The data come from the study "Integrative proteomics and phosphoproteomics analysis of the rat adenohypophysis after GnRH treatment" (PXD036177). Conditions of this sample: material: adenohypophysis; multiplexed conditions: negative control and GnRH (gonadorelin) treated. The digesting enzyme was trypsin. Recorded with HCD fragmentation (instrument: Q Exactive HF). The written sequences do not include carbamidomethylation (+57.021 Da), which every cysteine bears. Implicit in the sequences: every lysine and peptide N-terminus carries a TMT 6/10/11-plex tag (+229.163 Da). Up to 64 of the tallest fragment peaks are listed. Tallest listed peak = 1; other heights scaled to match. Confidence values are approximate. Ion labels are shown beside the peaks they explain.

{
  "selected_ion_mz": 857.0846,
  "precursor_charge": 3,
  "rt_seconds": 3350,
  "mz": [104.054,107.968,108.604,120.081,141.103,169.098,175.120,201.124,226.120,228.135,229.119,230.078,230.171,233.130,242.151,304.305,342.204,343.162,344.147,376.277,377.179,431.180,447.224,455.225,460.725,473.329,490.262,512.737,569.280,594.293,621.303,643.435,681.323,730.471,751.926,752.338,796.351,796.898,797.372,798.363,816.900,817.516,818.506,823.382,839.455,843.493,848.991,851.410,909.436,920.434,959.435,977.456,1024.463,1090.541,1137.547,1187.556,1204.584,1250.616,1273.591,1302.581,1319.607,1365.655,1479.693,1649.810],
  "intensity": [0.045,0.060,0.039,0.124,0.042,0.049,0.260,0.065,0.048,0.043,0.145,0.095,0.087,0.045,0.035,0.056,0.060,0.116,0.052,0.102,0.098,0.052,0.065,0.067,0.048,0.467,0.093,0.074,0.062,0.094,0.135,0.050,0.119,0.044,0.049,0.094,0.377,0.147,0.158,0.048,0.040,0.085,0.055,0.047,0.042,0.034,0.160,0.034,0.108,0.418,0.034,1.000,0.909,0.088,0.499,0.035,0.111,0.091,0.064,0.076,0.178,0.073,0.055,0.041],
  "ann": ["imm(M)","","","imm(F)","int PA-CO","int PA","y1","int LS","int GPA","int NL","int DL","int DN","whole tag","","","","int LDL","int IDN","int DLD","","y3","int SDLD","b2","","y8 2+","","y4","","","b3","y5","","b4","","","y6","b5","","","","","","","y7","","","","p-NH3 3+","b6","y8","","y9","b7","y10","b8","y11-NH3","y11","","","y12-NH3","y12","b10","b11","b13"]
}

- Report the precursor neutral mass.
  2568.232 Da. Working: subtract the proton mass 1.00728 from the m/z, then multiply by 3.

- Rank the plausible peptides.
  GCFSDLDLIDNLGPAMMLSDR
Chance of being right: 99%
Runners-up: none

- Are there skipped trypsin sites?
  The peptide contains none.

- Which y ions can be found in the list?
  y1, y3, y4, y5, y6, y7, y8, y9, y10, y11 and y12.

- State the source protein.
  Nuclear pore complex protein Nup85 (Nup85, Q4QQS8), residues 514 to 534; it is shared, with other genes numbering 1.

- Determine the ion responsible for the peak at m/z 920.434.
  Identity of m/z 920.434: y8 - the last 8 residues (PAMMLSDR), charge 1+.